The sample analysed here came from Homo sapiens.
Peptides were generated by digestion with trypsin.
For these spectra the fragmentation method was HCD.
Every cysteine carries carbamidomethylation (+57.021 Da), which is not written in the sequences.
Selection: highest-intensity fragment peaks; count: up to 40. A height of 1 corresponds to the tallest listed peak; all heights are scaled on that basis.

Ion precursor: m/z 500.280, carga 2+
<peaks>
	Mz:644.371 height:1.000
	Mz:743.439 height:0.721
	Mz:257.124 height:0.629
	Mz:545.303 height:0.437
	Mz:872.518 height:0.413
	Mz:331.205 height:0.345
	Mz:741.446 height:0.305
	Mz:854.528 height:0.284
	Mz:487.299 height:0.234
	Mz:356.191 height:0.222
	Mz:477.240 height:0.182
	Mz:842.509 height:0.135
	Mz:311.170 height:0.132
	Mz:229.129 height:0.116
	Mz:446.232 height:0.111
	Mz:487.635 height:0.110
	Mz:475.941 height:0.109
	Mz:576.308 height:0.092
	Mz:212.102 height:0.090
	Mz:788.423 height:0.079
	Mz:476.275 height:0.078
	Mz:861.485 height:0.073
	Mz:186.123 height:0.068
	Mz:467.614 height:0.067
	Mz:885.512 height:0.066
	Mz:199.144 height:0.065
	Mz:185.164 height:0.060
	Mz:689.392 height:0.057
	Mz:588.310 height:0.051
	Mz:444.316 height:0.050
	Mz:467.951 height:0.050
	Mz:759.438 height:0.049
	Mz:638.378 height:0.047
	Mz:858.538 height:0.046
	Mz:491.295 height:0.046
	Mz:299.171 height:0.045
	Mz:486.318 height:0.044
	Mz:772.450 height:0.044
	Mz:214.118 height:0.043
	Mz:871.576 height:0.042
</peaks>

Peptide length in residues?
It has 9 residues.

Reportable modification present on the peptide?
Yes. Mods: carbamylation on the N-terminus.

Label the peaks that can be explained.
y3 at 331.21; y4 at 446.23; y5 at 545.30; y6 at 644.37; y7 at 743.44; y8 at 842.51; b2 at 257.12; b3 at 356.19; a2 at 229.13; internal VV at 199.14

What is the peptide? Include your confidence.
[Carbamyl]-NVVVVDGVR
ID confidence: confident
Not ruled out: none in contention

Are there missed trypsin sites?
Count: 0.

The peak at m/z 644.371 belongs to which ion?
The signal at m/z 644.371 corresponds to y6, namely the last 6 residues (VVDGVR), charge 1+.